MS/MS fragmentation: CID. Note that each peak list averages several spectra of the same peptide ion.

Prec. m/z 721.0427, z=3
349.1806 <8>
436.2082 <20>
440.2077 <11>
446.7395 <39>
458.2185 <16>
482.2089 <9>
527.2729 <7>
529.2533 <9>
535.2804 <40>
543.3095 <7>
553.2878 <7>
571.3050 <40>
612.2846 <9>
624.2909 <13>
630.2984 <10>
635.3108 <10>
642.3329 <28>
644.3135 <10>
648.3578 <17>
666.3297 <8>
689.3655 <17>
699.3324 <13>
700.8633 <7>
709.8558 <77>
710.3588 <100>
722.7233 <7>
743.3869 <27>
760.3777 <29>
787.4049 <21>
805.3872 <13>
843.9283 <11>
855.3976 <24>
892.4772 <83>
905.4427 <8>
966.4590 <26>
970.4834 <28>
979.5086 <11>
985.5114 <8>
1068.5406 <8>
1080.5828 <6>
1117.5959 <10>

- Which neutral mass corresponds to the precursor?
  By the relation M = (m/z − 1.00728) × 3, M is 2160.106 Da.

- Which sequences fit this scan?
  GEVTAIATPIDNSPFIVSSSR (prob. 99%)

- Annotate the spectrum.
  349.18: y3 | 436.21: y4 | 440.21: b5-H2O | 446.74: y8^2 | 458.22: b5 | 535.28: y5 | 543.31: a6 | 553.29: b6-H2O | 571.31: b6 | 624.29: internal-PIDNSP | 642.33: b7 | 648.36: y6 | 700.86: y13-H2O^2 | 709.86: y13^2 | 710.36: y13^2 13C | 743.39: b8 | 760.38: y14^2 | 843.93: y16-NH3^2 | 892.48: y8 | 979.51: y9 | 1068.54: b11